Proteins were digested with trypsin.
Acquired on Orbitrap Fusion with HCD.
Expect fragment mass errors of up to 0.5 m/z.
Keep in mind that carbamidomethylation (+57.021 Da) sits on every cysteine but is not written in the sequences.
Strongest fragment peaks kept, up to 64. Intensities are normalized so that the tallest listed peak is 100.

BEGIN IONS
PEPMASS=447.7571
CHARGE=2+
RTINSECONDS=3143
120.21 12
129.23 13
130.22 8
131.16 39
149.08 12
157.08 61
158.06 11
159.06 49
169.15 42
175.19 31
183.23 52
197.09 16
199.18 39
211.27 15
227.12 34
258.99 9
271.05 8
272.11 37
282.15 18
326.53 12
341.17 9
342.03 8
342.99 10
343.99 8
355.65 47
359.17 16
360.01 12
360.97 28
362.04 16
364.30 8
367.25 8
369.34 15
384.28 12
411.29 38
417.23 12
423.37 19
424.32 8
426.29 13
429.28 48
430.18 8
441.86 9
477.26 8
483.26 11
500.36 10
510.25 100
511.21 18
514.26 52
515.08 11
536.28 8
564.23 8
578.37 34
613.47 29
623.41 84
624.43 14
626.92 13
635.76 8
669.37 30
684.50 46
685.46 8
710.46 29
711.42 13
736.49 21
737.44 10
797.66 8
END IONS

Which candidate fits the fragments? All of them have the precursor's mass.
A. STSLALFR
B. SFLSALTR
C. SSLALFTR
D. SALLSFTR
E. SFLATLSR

Answer: D
The counts of b and y ions that match are 1 for A, 1 for B, 5 for C, 7 for D and 1 for E.

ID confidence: 99%
Identified fragments: 510.25 (y4+), 623.41 (y5+), 157.08 (y1-H2O+), 159.06 (b2+), 131.16 (a2+), 272.11 (b3+), 175.19 (y1+), 736.49 (y6+), 423.37 (y3+), 511.21 (y4+ isotope), 624.43 (y5+ isotope), 120.21 (Imm-F), 737.44 (y6+ isotope), 367.25 (b4-H2O+)